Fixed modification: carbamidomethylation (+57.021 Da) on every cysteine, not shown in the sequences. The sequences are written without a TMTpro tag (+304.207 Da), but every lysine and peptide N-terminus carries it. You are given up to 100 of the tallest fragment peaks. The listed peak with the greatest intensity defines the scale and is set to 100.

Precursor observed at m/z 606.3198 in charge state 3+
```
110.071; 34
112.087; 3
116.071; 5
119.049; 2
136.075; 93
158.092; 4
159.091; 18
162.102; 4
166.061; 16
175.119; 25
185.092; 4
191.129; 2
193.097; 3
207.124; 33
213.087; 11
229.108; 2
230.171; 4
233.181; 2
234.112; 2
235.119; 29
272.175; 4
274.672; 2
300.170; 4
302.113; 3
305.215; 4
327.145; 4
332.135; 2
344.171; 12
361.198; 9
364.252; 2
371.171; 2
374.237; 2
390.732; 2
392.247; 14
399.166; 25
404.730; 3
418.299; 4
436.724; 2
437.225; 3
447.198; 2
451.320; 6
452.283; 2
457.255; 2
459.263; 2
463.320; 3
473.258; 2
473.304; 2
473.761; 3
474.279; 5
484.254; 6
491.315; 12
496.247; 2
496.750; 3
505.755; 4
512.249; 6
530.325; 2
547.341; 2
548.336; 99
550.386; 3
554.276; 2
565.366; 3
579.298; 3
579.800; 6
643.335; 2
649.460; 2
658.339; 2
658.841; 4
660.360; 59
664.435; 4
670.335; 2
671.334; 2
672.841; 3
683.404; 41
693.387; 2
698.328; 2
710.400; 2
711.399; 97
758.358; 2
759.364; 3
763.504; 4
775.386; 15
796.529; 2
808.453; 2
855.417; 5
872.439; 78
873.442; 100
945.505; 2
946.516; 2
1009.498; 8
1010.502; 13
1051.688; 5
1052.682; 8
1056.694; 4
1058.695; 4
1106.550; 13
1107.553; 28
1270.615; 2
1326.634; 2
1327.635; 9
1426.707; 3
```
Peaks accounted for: H immonium = 110.071, R-NH3 immonium = 112.087, Y immonium = 136.075, y1-NH3 = 158.092, W immonium = 159.091, y1 = 175.119, internal-PD-CO = 185.092, internal-PH-CO = 207.124, internal-PD = 213.087, internal-PH = 235.119, internal-WI-CO = 272.175, internal-WI = 300.170, internal-DW = 302.113, cleaved tag = 305.215, y2-NH3 = 344.171, y2 = 361.198, a1 = 364.252, b1 = 392.247, internal-PDW = 399.166, y6²⁺ = 436.724, internal-PHPD = 447.198, y3-NH3 = 457.255, a2 = 463.320, b6²⁺ = 473.258, b2-H2O = 473.304, y3 = 474.279, b2 = 491.315, y7-H2O²⁺ = 496.247, internal-PDWI = 512.249, b3-H2O = 530.325, b3 = 548.336, b8²⁺ = 579.298, y4-NH3 = 643.335, y4 = 660.360, a4 = 683.404, b4-H2O = 693.387, internal-PDWIW = 698.328, b4 = 711.399, y5-NH3 = 758.358, y5 = 775.386, b5 = 808.453, y6-NH3 = 855.417, y6 = 872.439, b6 = 945.505, b6 13C = 946.516, y7 = 1009.498, y8 = 1106.550, y10 = 1326.634
Proposed peptide: SVGYPHPDWIWR, probability 99%
Chemical formula: C81[13C]7H122N20[15N]2O20 | Theoretical neutral mass: 1815.9381 Da | Error: -0.3 ppm | Intensity explained: 72% | Observed mass: 1815.938 Da | Residues whose order the peaks leave open: none

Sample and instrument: The sample was taken from Homo sapiens. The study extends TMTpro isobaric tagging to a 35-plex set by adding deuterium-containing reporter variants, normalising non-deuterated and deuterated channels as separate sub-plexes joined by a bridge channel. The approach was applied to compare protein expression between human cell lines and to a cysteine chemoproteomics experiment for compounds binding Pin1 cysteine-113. Experimental condition: material: cells. Protease for the digest: trypsin. Fragmentation | HCD.